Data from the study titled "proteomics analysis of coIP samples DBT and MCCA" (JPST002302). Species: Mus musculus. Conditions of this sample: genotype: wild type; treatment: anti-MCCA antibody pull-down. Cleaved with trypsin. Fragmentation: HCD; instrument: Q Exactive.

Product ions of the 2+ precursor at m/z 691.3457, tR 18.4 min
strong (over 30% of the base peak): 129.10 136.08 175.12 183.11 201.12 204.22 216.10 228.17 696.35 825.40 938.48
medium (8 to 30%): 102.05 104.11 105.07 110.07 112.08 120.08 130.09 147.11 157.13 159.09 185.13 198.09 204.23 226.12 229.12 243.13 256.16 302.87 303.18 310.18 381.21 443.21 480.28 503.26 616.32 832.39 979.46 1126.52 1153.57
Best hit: EVSQLQ(deam)SEVAYK (confidence 99%)
Modified residues: deamidation on Q6; Molecular formula: C60H96N14O23; Monoisotopic mass: 1380.6773 Da; Error: -0.3 ppm; Bond coverage: 8 of 11; Source protein: Nebulette (Nebl, Q0II04); Protein positions: 116-127; Organism: Mus musculus; Measured neutral mass: 1380.677 Da
Peak assignments: 201.12 = a2, 129.10 = y1-H2O, 938.48 = y8, 825.40 = y7, 696.35 = y6, 136.08 = immonium Y, 1153.57 = y10, 381.21 = y3, 147.11 = y1, 229.12 = b2, 102.05 = a1, 310.18 = y2, 480.28 = y4, 130.09 = y1-NH3